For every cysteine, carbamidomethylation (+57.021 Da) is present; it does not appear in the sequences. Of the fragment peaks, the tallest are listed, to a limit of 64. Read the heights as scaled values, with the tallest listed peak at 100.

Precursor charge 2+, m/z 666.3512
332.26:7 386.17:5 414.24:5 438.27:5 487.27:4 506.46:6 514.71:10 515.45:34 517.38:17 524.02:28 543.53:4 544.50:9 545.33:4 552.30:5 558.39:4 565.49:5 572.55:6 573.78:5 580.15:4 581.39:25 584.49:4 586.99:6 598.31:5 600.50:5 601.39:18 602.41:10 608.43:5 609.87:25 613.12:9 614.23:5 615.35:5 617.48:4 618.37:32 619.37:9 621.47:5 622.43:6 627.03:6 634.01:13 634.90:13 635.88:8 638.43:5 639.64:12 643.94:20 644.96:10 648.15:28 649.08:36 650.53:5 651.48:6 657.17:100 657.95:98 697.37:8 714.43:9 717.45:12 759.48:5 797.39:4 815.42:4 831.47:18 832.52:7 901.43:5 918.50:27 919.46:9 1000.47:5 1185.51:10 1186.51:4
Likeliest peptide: LGDQSNVTGQGKK, probability 0.99
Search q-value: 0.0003
Peak identities:
332.26 7 y3
386.17 5 a4
414.24 5 b4
438.27 5 ?
487.27 4 ?
506.46 6 ?
514.71 10 ?
515.45 34 ?
517.38 17 y5
524.02 28 y10++
543.53 4 ?
544.50 9 ?
545.33 4 ?
552.30 5 ?
558.39 4 ?
565.49 5 ?
572.55 6 ?
573.78 5 ?
580.15 4 ?
581.39 25 y11++
584.49 4 ?
586.99 6 ?
598.31 5 b6-NH3
600.50 5 ?
601.39 18 ?
602.41 10 ?
608.43 5 ?
609.87 25 y12++
613.12 9 ?
614.23 5 ?
615.35 5 b6
617.48 4 ?
618.37 32 y6
619.37 9 y6 isotope
621.47 5 ?
622.43 6 ?
627.03 6 ?
634.01 13 ?
634.90 13 ?
635.88 8 ?
638.43 5 ?
639.64 12 ?
643.94 20 ?
644.96 10 ?
648.15 28 ?
649.08 36 ?
650.53 5 ?
651.48 6 ?
657.17 100 parent-H2O++
657.95 98 ?
697.37 8 b7-NH3
714.43 9 b7
717.45 12 y7
759.48 5 ?
797.39 4 b8-H2O
815.42 4 b8
831.47 18 y8
832.52 7 y8 isotope
901.43 5 y9-NH3
918.50 27 y9
919.46 9 y9 isotope
1000.47 5 b10
1185.51 10 b12
1186.51 4 b12 isotope

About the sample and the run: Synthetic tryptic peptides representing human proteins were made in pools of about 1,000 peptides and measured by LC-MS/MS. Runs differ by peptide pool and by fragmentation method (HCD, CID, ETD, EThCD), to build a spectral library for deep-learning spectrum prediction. The sample: run type: standard; material: synthetic tryptic peptide pool. Peptides were fragmented with CID and the spectra were recorded on Orbitrap Fusion ETD. Expect fragment mass errors of up to 0.5 m/z. No biological sample was used; the peptides were synthesised.